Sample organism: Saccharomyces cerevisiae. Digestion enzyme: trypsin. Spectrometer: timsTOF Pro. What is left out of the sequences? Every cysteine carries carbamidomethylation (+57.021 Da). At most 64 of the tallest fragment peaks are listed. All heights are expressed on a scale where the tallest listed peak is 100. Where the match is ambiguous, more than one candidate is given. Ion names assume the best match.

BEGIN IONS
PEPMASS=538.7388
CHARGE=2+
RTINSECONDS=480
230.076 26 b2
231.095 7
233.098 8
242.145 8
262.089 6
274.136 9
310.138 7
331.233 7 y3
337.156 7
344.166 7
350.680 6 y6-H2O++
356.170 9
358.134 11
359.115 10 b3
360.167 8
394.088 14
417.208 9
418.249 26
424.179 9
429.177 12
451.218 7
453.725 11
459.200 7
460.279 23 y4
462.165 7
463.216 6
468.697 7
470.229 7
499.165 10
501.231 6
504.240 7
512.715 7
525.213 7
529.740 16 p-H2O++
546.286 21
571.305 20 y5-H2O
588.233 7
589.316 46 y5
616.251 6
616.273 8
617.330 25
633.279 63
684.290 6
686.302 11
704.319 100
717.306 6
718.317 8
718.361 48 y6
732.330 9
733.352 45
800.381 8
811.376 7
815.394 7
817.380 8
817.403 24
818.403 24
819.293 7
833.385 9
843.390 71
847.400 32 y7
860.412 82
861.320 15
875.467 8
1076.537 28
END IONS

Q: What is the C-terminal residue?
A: K, that is, lysine.

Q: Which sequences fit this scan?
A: DNEEEEIAK
Estimated confidence: 99%

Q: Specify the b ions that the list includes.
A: b2 and b3.